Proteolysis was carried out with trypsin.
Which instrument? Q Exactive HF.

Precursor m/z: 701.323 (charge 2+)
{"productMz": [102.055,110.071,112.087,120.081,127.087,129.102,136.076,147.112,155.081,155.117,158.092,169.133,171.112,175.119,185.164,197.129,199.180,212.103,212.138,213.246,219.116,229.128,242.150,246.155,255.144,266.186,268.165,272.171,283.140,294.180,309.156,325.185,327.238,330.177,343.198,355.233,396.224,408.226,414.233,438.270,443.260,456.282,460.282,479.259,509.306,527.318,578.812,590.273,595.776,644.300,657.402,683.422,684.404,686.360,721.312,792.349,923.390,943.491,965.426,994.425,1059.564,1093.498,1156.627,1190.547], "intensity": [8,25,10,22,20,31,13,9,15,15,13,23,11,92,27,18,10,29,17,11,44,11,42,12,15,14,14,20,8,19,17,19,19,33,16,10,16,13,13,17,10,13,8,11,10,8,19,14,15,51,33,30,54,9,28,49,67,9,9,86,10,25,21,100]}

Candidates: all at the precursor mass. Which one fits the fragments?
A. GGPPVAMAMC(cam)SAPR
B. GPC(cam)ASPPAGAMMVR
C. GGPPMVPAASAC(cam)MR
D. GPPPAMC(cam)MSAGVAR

The peptide is GGPPVAMAMC(cam)SAPR (A).

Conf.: 99%
Identified fragments:
mz,ion
175.12,y1
272.17,y2
590.27,y5
721.31,y6
792.35,y7
923.39,y8
994.43,y9
1093.50,y10
1190.55,y11
595.78,y11²⁺
644.30,y12²⁺
212.10,b3
309.16,b4
408.23,b5
479.26,b6
158.09,y1-NH3
255.14,y2-NH3
127.09,GP-CO internal
155.08,GP internal
169.13,PV-CO internal
171.11,VA internal
197.13,PV internal
268.17,PVA internal
294.18,PPV internal
112.09,imm R-NH3